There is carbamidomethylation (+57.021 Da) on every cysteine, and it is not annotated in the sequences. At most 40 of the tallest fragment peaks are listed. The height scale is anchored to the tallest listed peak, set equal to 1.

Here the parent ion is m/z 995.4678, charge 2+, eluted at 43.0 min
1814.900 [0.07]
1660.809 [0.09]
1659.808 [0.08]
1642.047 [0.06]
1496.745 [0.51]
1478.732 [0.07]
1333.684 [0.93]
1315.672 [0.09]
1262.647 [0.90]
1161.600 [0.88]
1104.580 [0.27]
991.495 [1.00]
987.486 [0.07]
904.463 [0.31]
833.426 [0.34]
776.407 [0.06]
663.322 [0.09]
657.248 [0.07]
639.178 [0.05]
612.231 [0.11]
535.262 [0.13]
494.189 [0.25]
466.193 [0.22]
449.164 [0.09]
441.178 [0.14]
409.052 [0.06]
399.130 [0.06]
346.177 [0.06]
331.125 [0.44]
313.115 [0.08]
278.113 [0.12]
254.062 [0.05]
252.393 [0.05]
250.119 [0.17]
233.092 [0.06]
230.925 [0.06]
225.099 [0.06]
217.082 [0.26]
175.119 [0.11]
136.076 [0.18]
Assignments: 175.119 [y1], 535.262 [y4], 663.322 [y5], 776.407 [y6], 833.426 [y7], 904.463 [y8], 991.495 [y9], 1104.580 [y10], 1161.600 [y11], 1262.647 [y12], 1333.684 [y13], 1496.745 [y14], 1659.808 [y15], 217.082 [b2], 331.125 [b3], 494.189 [b4], 657.248 [b5], 1315.672 [y13-H2O], 1478.732 [y14-H2O], 313.115 [b3-H2O], 466.193 [a4], 250.119 [internal NY-CO], 278.113 [internal NY], 441.178 [internal NYY], 136.076 [immonium Y], 1660.809 [y15 isotope]
Putative peptide: SENYYATGLSAGIQSSWR (0.50); or SENYYATGISAGIQSSWR (0.50)
The I/L forms fit the peaks equally well.
Neutral mass: 1988.921 Da

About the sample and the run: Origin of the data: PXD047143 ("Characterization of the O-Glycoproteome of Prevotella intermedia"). The sample was prepared from Prevotella intermedia ATCC 25611 = DSM 20706. The sample: strain: ATCC 25611. Enzymatic digestion was performed using trypsin. Acquisition was done on Orbitrap Fusion Lumos.